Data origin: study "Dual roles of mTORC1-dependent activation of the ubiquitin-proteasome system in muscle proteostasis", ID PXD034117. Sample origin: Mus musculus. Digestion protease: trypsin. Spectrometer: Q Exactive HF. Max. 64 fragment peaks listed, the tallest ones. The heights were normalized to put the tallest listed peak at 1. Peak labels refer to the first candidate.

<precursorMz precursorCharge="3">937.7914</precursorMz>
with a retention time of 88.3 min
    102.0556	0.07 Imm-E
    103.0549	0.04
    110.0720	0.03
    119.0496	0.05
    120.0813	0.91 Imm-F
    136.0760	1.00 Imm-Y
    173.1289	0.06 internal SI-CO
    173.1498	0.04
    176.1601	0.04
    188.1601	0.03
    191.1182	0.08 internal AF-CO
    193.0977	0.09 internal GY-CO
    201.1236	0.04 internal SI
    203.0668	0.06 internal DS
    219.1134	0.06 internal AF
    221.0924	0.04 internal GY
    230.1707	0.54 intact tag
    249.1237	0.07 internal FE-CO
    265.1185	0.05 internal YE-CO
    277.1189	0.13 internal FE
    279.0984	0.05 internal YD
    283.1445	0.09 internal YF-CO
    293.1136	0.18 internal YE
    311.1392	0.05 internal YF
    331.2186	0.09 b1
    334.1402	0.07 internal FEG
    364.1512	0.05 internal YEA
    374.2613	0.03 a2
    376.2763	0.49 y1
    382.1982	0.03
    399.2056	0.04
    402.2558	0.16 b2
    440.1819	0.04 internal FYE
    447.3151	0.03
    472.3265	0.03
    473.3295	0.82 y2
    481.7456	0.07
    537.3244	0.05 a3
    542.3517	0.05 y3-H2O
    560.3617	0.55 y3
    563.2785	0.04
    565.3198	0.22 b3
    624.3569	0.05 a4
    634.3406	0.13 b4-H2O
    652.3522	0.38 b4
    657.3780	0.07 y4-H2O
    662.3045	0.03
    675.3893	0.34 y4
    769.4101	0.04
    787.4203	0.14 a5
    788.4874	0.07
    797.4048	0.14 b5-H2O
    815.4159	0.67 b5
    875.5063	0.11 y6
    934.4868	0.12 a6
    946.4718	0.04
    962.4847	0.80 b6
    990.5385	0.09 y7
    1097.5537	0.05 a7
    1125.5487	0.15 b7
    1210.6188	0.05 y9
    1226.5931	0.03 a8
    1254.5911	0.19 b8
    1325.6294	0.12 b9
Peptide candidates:
1. (tmt)-TAYSYFYEAFEGYDSIDSPK(tmt) (confident, 99%)
PTMs: a TMT 6/10/11-plex tag on the N-terminus and a TMT 6/10/11-plex tag on K20
Elemental formula: C126[13C]8H185N23[15N]2O41
Calculated mass: 2810.3369 Da
Mass error: +5.5 ppm
Backbone bonds with an ion: 16 of 19
Source protein: 26S proteasome non-ATPase regulatory subunit 11 (Psmd11, Q8BG32)
Organism: Mus musculus
Residues the ladder does not order: F10-E11, G12-Y13, S15-I16